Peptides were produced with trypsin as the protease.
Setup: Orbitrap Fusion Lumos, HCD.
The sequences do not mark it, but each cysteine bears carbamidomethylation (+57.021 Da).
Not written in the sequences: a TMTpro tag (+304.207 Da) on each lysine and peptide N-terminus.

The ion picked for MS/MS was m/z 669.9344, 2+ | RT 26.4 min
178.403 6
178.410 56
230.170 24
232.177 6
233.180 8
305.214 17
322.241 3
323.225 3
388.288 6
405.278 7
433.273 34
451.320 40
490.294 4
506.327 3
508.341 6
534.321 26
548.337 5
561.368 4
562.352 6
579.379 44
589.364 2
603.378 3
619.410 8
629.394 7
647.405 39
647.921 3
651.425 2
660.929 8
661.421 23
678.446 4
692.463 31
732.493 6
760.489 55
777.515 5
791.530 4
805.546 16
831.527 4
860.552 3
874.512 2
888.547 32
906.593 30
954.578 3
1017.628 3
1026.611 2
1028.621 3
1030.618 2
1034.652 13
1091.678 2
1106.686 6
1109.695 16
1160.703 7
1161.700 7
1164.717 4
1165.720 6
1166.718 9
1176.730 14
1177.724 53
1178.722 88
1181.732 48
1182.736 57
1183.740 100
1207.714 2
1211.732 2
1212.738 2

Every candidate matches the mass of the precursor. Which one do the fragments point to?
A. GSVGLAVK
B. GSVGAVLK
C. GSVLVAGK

C, i.e. GSVLVAGK.

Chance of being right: 0.85
Other possibilities: QTLLGAK (0.05)
Interpreted peaks for the first candidate:
- 760.489: b5
- 579.379: y3
- 451.320: y1
- 888.547: b7
- 661.421: b4
- 305.214: cleaved tag
- 660.929: parent-H2O²⁺
- 562.352: y3-NH3
- 732.493: a5
- 508.341: y2
- 548.337: b3
- 791.530: y5
- 831.527: b6
- 678.446: y4
- 561.368: y3-H2O
- 860.552: a7